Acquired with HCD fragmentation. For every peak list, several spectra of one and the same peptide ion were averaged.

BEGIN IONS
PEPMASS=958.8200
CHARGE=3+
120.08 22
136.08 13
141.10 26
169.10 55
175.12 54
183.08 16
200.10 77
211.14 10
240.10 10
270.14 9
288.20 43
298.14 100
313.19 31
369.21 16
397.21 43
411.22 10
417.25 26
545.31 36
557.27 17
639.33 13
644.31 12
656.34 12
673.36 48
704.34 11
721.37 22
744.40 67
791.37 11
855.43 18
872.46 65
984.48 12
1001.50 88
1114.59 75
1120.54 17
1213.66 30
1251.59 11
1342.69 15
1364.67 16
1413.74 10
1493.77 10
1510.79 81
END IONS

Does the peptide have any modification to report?
No modification to report.

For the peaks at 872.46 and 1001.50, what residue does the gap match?
The residue matching the gap of 129.04 is glutamate (E), residue mass 129.04.

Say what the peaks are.
120.08 → F immonium
141.10 → internal PA-28
169.10 → internal PA
175.12 → y1
183.08 → b2-17
200.10 → b2
211.14 → internal LP
288.20 → y2
298.14 → internal PAE
313.19 → b3
397.21 → internal PAEV
411.22 → internal LPAE
417.25 → y3
545.31 → y4
557.27 → b5-17
639.33 → internal PAEVLE
656.34 → y5-17
673.36 → y5
704.34 → b6-17
721.37 → b6
744.40 → y6
791.37 → b7-17
855.43 → y7-17
872.46 → y7
984.48 → y8-17
1001.50 → y8
1114.59 → y9
1120.54 → b11
1213.66 → y10
1251.59 → b12
1342.69 → y11
1364.67 → b13
1413.74 → y12
1493.77 → y13-17
1510.79 → y13

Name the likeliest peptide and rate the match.
AQIFNFSSGPAMLPAEVLEQAQQELR (99%)

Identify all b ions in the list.
b2, b3, b6, b11, b12 and b13.

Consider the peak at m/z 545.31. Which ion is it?
m/z: 545.31 | Ion: y4 | Description: the last 4 residues (QELR), charge 1+

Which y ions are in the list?
y1, y2, y3, y4, y5, y6, y7, y8, y9, y10, y11, y12 and y13.